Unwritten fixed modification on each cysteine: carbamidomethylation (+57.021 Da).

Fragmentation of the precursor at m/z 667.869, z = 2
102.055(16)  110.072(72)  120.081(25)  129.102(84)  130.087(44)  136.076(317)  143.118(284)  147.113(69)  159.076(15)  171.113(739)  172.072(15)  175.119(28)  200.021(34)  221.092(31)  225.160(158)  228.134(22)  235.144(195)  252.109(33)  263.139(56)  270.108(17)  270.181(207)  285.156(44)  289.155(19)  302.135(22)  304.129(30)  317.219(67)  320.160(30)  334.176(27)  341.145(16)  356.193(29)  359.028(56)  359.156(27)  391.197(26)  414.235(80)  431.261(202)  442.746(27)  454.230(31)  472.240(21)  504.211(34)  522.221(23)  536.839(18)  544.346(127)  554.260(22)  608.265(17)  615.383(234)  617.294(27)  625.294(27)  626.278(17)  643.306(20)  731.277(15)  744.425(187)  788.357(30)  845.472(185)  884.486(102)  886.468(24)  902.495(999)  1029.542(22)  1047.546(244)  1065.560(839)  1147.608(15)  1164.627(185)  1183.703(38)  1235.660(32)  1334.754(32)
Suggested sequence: VAVYGTEALNGIK
Est. probability: 99%
PTMs: none
Formula: C60H99N15O19
Calculated mass: 1333.7242 Da
Matched intensity: 87%
Bonds covered: 11 of 12
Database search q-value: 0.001
Measured neutral mass: 1333.723 Da
Stretches of unproven order: G11-I12
Matched peaks: 147.11 (y1+), 317.22 (y3+), 431.26 (y4+), 544.35 (y5+), 615.38 (y6+), 744.43 (y7+), 845.47 (y8+), 902.50 (y9+), 1065.56 (y10+), 1164.63 (y11+), 1235.66 (y12+), 171.11 (b2+), 270.18 (b3+), 129.10 (y1-H2O+), 130.09 (y1-NH3+), 414.24 (y4-NH3+), 884.49 (y9-H2O+), 442.75 (y9-H2O++), 1047.55 (y10-H2O+), 1147.61 (y11-NH3+), 886.47 (b9-H2O+), 143.12 (a2+), 159.08 (int. GT), 172.07 (int. NG), 221.09 (int. YG), 228.13 (int. LN), 235.14 (int. VY-CO), 263.14 (int. VY), 285.16 (int. LNG), 302.14 (int. TEA), 320.16 (int. VYG), 334.18 (int. AVY), 356.19 (int. ALNG), 359.16 (int. GTEA), 391.20 (int. AVYG), 102.06 (immonium E), 136.08 (immonium Y)

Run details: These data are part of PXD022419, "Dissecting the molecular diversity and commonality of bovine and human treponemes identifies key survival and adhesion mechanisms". Sample details: organism: Treponema phagedenis; material: cell pellet. Cleavage enzyme: trypsin. The data come from Q Exactive.